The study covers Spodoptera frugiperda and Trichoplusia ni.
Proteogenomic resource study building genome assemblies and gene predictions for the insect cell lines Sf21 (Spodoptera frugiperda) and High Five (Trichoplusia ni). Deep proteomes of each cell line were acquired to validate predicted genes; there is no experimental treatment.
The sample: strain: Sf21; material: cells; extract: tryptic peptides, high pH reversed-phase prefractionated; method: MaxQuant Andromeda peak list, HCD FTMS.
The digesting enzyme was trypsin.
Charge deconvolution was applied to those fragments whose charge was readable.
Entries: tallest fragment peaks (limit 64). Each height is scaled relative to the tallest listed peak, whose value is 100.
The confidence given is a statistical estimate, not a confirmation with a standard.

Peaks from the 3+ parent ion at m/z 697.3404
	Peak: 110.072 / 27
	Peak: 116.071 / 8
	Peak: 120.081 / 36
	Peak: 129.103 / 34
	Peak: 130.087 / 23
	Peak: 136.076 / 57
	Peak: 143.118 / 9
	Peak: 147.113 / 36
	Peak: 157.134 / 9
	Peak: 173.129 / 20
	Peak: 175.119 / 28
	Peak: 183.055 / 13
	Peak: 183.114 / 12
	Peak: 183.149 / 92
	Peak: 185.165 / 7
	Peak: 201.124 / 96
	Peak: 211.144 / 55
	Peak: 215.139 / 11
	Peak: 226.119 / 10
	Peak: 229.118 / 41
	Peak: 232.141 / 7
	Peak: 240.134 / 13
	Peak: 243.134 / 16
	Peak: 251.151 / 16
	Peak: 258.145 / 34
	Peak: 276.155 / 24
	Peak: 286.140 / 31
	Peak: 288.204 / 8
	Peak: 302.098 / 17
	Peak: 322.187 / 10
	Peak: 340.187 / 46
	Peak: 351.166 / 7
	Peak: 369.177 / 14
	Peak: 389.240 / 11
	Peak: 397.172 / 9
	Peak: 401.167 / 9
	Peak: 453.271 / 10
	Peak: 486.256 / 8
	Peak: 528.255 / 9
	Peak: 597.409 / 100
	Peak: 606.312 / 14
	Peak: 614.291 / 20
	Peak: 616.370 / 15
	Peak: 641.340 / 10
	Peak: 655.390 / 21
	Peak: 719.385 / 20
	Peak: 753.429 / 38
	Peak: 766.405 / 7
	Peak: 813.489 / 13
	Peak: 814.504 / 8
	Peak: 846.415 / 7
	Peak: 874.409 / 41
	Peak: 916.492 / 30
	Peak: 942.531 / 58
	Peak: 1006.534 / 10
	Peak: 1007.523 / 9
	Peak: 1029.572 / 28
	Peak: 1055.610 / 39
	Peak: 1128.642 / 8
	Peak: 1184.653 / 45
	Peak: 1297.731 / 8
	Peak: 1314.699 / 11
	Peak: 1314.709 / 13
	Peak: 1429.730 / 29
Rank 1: VEDGLM[Oxidation]DGEVLYHNLIEK [secure]
Elemental formula: C91H144N22O32S
Calculated mass: 2089.0038 Da
Explained intensity: 40%
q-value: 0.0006
Precursor neutral mass: 2088.999 Da
Fragment assignments: 110.072 imm. H, 129.103 y1-H2O, 130.087 y1-NH3, 136.076 imm. Y, 147.113 y1, 201.124 a2, 229.118 b2, 258.145 y2-H2O, 276.155 y2, 286.140 int. DGL, 302.098 int. EDG, 389.240 y3, 401.167 b4, 528.255 int. LYHN, 616.370 y5, 753.429 y6, 916.492 y7, 1029.572 y8, 1128.642 y9, 1314.709 y11, 1429.730 y12